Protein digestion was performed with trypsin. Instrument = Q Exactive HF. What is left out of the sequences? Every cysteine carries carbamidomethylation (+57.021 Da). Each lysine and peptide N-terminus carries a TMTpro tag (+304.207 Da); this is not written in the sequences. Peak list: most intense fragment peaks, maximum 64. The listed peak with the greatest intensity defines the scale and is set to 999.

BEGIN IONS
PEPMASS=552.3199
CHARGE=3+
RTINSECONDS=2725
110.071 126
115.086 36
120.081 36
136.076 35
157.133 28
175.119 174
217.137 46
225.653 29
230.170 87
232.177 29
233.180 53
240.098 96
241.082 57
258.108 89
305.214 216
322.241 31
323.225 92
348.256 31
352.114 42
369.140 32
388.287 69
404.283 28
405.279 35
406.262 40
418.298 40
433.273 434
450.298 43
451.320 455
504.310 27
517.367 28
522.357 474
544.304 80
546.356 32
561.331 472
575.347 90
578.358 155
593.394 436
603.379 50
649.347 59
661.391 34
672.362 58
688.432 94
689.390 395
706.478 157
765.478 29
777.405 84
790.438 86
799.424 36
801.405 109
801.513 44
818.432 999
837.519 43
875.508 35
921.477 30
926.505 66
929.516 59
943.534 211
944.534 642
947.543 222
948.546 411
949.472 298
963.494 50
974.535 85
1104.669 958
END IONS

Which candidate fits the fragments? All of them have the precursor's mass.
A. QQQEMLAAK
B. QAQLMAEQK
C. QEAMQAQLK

A. A count of matched b and y ions gives 10 for A, 4 for B and 3 for C.

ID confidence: confident
Ion assignments: 818.432 b4 | 522.357 y2 | 561.331 b2 | 451.320 y1 | 593.394 y3 | 433.273 b1 | 948.546 y6-18 | 689.390 b3 | 949.472 b5 | 305.214 tag ion | 706.478 y4 | 801.405 b4-17 | 240.098 QE-18 internal | 258.108 QE internal | 790.438 a4 | 544.304 b2-17 | 672.362 b3-17 | 837.519 y5 | 405.279 a1 | 661.391 a3 | 921.477 a5